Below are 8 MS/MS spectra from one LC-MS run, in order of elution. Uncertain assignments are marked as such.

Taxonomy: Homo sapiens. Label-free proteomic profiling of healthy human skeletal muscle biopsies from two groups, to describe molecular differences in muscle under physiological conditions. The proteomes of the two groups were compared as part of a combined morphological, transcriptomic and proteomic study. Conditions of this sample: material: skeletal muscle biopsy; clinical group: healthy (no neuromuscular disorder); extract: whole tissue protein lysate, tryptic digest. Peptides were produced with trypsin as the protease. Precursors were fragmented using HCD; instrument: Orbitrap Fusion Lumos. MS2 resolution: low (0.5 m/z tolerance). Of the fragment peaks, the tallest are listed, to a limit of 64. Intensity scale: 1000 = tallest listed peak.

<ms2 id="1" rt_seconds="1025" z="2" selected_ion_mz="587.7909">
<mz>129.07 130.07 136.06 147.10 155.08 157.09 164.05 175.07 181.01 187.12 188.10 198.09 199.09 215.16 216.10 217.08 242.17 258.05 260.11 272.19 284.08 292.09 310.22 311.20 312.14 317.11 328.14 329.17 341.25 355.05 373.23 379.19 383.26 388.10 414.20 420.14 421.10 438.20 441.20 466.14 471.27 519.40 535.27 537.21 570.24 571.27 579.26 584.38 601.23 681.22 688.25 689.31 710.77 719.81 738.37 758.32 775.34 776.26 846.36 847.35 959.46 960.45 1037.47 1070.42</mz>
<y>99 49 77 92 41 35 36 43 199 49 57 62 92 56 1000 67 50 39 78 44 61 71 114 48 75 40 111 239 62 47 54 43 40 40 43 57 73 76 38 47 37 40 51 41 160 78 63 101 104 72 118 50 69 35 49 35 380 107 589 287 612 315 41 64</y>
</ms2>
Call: SQLASSYQYK
Certainty: 0.99
Precursor error: +0.5 ppm
Species: Homo sapiens
Termini: one end was not made by the enzyme
Peaks accounted for: y1-H2O at 129.07, imm Y at 136.06, y1 at 147.10, a2 at 188.10, b2-H2O at 198.09, b2-NH3 at 199.09, b2 at 216.10, y2 at 310.22, b3-NH3 at 312.14, b3 at 329.17, b4-NH3 at 383.26, y3-H2O at 420.14, y3-NH3 at 421.10, y3 at 438.20, y4 at 601.23, y5 at 688.25, y5 M+1 at 689.31, y6-NH3 at 758.32, y6 at 775.34, y6 M+1 at 776.26, y7 at 846.36, y8 at 959.46, y8 M+1 at 960.45, y9-NH3 at 1070.42

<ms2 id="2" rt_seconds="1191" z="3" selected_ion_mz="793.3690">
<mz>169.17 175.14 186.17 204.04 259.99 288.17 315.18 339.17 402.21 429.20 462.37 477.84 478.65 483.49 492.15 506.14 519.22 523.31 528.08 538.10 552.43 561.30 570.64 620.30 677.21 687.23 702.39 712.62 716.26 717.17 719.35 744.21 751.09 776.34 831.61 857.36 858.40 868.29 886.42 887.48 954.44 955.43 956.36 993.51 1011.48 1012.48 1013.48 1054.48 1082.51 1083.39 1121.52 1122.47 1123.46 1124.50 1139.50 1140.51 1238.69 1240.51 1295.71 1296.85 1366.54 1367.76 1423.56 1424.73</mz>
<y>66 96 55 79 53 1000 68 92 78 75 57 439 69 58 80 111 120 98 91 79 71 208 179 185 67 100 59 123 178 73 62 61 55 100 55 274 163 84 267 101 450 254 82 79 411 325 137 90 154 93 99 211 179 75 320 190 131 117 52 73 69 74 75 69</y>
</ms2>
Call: GE[Methyl]SGNKGEPGSAGPQGPPGPSGEEGK
Certainty: 0.20
Lower-ranked matches: GESGNK[Methyl]GEPGSAGPQGPPGPSGEEGK (0.10)
Peaks accounted for for the first candidate: y2-H2O at 186.17, y2 at 204.04, b3 at 288.17, y3-H2O at 315.18, y9^2+ at 429.20, y4 at 462.37, y10^2+ at 477.84, y11^2+ at 506.14, y5 at 519.22, b14^2+ at 620.30, b16^2+ at 712.62, y9 at 857.36, y9 M+1 at 858.40, y19^2+ at 868.29, y10 at 954.44, y10 M+1 at 955.43, y11-H2O at 993.51, y11 at 1011.48, y11 M+1 at 1012.48, y12-H2O at 1121.52, y12-NH3 at 1122.47, y12-NH3 M+1 at 1123.46, y12 at 1139.50, y12 M+1 at 1140.51, b15 at 1367.76

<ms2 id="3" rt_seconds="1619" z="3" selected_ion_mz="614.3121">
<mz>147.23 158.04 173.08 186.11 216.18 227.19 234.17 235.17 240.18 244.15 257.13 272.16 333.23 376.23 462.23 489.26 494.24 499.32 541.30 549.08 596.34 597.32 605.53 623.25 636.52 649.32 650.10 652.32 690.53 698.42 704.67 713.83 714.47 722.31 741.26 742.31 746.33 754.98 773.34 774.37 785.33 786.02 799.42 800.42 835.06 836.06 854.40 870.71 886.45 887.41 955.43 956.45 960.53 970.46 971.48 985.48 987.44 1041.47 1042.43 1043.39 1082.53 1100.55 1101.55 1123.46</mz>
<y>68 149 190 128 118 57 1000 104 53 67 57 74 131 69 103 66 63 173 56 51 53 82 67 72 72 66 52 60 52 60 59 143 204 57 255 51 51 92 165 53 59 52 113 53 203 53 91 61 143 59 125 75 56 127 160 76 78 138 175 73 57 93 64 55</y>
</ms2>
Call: TAVEKDEITLKC[Trioxidation]EVSK
Certainty: 0.90
Precursor error: +0.5 ppm
Species: Homo sapiens
Peaks accounted for: y1 at 147.23, b2 at 173.08, y2-H2O at 216.18, y2 at 234.17, a3 at 244.15, b3 at 272.16, y3 at 333.23, y4 at 462.23, b9^2+ at 494.24, b12^2+ at 690.53, y6 at 741.26, y6 M+1 at 742.31, b13^2+ at 754.98, b7 at 773.34, b7 M+1 at 774.37, y13^2+ at 785.33, y14^2+ at 835.06, y7 at 854.40, b8 at 886.45, b8 M+1 at 887.41, y8 at 955.43, y8 M+1 at 956.45, b9-NH3 at 970.46, b9 at 987.44, b10-H2O at 1082.53, b10 at 1100.55, b10 M+1 at 1101.55

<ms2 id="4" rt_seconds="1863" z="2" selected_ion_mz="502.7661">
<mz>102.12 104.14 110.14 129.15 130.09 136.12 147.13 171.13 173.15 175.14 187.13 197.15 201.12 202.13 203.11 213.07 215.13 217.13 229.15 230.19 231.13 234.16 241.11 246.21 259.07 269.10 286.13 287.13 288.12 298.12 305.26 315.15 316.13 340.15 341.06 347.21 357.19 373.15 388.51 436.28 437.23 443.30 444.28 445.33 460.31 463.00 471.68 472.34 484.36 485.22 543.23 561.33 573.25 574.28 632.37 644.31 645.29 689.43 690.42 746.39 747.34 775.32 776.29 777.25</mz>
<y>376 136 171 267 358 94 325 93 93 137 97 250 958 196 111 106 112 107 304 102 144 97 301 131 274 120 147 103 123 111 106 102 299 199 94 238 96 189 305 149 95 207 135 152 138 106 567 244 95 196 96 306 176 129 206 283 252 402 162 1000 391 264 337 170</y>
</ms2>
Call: [Formyl]-TEGGATLTVK
Certainty: 0.90
Precursor error: -0.9 ppm
Species: Homo sapiens
Peaks accounted for: a1 at 102.12, b1 at 130.09, y1 at 147.13, y2-NH3 at 229.15, a2 at 231.13, b2-H2O at 241.11, y2 at 246.21, b2 at 259.07, a3 at 288.12, b3-H2O at 298.12, b3 at 316.13, y3 at 347.21, b4 at 373.15, y4-NH3 at 443.30, y4 at 460.31, y5 at 561.33, y6 at 632.37, y7 at 689.43, y7 M+1 at 690.42, y8 at 746.39, y8 M+1 at 747.34

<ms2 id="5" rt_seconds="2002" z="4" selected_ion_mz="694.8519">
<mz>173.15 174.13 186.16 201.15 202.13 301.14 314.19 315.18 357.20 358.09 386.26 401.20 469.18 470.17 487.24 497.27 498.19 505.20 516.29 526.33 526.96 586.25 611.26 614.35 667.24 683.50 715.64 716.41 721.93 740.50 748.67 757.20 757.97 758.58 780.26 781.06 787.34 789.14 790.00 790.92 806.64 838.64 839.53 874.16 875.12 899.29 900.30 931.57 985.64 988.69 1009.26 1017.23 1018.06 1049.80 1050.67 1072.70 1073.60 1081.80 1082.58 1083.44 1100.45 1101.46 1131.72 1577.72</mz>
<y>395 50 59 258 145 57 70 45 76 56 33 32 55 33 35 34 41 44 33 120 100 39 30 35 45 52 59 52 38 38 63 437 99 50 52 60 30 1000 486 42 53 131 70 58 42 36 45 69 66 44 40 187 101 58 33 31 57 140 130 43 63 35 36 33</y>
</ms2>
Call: SLLSNVEGDNAVPM[Oxidation]QHNNRPTQPLK isolated at M+1
Certainty: 0.40
Lower-ranked matches: SLLSNVEGDNAVPM[Oxidation]QHNN[Deamidated]RPTQPLK (0.15); SLLSNVEGDNAVPM[Oxidation]Q[Deamidated]HNNRPTQPLK (0.15); SLLSNVEGDNAVPM[Oxidation]QHN[Deamidated]NRPTQPLK (0.10)
Peaks accounted for for the first candidate: a2 at 173.15, b2 at 201.15, b3 at 314.19, y3 at 357.20, b4 at 401.20, a5 at 487.24, b5-H2O at 497.27, b5-NH3 at 498.19, y13^3+ at 526.33, y5 at 586.25, b6 at 614.35, y6 at 683.50, y12^2+ at 740.50, y13^2+ at 789.14, y14^2+ at 838.64, y15^2+ at 874.16, y17^2+ at 988.69, y18^2+ at 1017.23, y19^2+ at 1081.80, b11 at 1100.45, b11 M+1 at 1101.46

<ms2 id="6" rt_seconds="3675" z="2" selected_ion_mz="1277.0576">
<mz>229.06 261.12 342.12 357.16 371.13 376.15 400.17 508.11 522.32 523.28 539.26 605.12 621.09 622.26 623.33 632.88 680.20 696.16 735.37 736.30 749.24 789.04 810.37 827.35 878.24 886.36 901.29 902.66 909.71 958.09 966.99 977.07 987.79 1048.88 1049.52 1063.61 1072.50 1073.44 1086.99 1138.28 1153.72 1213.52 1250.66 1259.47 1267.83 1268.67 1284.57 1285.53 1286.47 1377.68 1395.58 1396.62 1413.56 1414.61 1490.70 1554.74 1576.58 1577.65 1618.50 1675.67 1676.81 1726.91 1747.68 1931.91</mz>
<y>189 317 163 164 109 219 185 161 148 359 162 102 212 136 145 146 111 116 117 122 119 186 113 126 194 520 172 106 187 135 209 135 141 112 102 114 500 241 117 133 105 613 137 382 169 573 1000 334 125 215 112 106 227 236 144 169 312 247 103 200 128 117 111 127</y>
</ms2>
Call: LNEC[Trioxidation]LQEVYEPDWPGRDEANK
Certainty: 0.90
Precursor error: -4.7 ppm
Species: Homo sapiens
Peaks accounted for: y2 at 261.12, b3 at 357.16, b4 at 508.11, b5 at 621.09, b6 at 749.24, y13^2+ at 789.04, b7 at 878.24, y8 at 886.36, y16^2+ at 966.99, y9 at 1072.50, y9 M+1 at 1073.44, prec-H2O^2+ at 1267.83, y11 at 1284.57, y11 M+1 at 1285.53, y12-H2O at 1395.58, y12-H2O M+1 at 1396.62, y12 at 1413.56, y12 M+1 at 1414.61, y13 at 1576.58, y13 M+1 at 1577.65, y14 at 1675.67, y14 M+1 at 1676.81, b14-NH3 at 1747.68

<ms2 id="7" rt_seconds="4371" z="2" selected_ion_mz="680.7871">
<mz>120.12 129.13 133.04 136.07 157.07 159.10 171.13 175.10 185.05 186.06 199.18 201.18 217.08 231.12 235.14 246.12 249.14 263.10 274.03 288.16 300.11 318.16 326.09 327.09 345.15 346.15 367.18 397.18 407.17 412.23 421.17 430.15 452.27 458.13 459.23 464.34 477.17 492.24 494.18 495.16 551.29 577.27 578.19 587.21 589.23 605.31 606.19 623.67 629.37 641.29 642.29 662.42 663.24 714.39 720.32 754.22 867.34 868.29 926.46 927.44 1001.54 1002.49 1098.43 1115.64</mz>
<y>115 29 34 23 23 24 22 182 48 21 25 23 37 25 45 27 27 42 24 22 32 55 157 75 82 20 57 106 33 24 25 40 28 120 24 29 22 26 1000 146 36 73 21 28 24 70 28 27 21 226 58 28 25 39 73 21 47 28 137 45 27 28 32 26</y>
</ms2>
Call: FDPSC[Carbamidomethyl]LFPAC[Trioxidation]R
Certainty: 0.90
Precursor error: +0.7 ppm
Species: Homo sapiens
Peaks accounted for: y1-H2O at 157.07, y1 at 175.10, a2 at 235.14, b2 at 263.10, y2 at 326.09, y3 at 397.18, y7^2+ at 458.13, y4-NH3 at 477.17, y4 at 494.18, y4 M+1 at 495.16, b5-H2O at 589.23, y5 at 641.29, y5 M+1 at 642.29, b6 at 720.32, b7 at 867.34, b7 M+1 at 868.29, y8 at 1001.54, y9 at 1098.43

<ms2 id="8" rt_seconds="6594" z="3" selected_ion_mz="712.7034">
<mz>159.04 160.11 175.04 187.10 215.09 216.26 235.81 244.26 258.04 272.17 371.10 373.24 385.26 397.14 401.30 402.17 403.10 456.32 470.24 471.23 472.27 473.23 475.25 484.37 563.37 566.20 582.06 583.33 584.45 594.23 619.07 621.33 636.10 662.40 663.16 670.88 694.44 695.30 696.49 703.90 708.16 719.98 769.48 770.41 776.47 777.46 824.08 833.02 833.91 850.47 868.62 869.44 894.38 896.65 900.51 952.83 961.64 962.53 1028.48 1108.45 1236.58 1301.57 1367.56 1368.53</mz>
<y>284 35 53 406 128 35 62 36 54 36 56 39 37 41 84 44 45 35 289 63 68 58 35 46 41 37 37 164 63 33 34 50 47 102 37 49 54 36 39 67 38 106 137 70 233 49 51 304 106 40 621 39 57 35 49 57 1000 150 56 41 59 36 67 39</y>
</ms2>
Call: TLWAILDGTDQMWLPVVR with a sodium ion in place of a proton (+21.982 Da) (unlocalised)
Certainty: 0.90
Species: Homo sapiens
Peaks accounted for: imm W at 159.04, y1 at 175.04, a2 at 187.10, b2 at 215.09, y4^2+ at 235.81, y6^2+ at 385.26, b3 at 401.30, y4 at 470.24, y4 M+1 at 471.23, b4 at 472.27, y5 at 583.33, y5 M+1 at 584.45, y11^2+ at 662.40, y12^2+ at 719.98, y6 at 769.48, y6 M+1 at 770.41, y13^2+ at 776.47, y14^2+ at 833.02, y15^2+ at 868.62, y7 at 900.51, y16^2+ at 961.64, y8 at 1028.48, b10 at 1108.45, b11 at 1236.58, b12 at 1367.56, b12 M+1 at 1368.53